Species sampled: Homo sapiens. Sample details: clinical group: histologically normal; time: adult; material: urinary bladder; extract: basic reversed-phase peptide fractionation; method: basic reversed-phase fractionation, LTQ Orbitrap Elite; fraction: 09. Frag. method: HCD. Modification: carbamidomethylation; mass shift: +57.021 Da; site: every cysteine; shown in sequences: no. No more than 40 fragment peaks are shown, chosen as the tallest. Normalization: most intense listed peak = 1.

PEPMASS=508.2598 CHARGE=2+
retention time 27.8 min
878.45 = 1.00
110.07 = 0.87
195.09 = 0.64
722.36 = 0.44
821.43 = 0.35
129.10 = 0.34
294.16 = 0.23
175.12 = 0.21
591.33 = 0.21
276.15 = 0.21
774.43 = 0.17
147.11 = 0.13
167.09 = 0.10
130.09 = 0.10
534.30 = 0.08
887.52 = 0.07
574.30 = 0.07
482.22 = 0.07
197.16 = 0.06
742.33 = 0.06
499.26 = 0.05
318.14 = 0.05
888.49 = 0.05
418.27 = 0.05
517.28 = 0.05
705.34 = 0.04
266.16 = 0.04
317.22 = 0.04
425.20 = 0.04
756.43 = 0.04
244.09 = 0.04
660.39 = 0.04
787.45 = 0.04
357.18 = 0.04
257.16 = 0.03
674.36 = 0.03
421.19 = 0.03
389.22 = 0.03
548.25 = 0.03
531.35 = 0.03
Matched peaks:
175.12	y1+
534.30	y4+
591.33	y5+
722.36	y6+
821.43	y7+
878.45	y8+
195.09	b2+
294.16	b3+
425.20	b4+
482.22	b5+
742.33	b7+
257.16	y2-NH3+
517.28	y4-NH3+
574.30	y5-NH3+
705.34	y6-NH3+
276.15	b3-H2O+
167.09	a2+
266.16	a3+
499.26	parent-H2O++
318.14	int(GPY)
110.07	imm H
Potential peptides:
* HGVMGPYVR | 99%
PTMs: none
Explained intensity: 78%
Cleavages seen: 7 of 8
Protein's organism: Homo sapiens
Precursor neutral mass: 1014.505 Da